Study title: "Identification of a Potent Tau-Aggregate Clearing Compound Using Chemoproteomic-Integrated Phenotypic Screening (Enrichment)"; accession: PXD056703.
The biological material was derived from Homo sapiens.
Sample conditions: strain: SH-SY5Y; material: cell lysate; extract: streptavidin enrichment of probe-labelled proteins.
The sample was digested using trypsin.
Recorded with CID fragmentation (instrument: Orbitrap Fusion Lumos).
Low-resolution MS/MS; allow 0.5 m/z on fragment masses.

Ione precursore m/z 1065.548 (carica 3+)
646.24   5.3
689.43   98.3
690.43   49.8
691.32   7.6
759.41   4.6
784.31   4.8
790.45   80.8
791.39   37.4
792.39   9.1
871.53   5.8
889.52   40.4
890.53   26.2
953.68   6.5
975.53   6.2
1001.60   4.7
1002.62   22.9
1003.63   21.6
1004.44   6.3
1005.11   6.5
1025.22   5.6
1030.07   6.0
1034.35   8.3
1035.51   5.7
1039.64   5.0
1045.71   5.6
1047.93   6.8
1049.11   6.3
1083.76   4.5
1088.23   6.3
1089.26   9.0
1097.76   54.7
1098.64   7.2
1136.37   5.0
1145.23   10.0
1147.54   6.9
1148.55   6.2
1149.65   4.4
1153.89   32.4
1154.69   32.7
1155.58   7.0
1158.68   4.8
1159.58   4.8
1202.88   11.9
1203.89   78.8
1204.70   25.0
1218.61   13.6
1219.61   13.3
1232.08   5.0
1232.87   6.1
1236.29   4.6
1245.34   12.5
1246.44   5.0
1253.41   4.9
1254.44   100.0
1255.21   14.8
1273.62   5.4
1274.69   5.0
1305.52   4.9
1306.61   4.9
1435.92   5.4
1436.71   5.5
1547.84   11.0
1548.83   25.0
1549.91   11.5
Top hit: ILGQEGDASYLASEISTWDGVIVTPSEK[+229.1629], high
Modified residues: a TMT 6/10/11-plex tag on K28
Chemical formula: C139[13C]4H225N32[15N]O49
Calculated mass: 3193.6233 Da
Matched intensity: 45%
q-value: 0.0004
Protein match: Interleukin enhancer-binding factor 2 (ILF2, Q12905)
Species: Homo sapiens
Precursor neutral mass: 3193.622 Da
Residues whose order the peaks leave open: I1-A8, S9-Y10, E14-I15, S16-D19, G20-V21, P25-K28
Labelled peaks: y4 689.43, y5 790.45, y4 isotope 690.43, y6 889.52, y5 isotope 791.39, b22^2 1153.89, y6 isotope 890.53, y7 1002.62, b12 1218.61, b23^2 1202.88, b15 1547.84, b10 1034.35, b11 1147.54, b11 isotope 1148.55, b10 isotope 1035.51, b13 isotope 1306.61, b13 1305.52, b8 784.31, y9 1158.68, y8-H2O 1083.76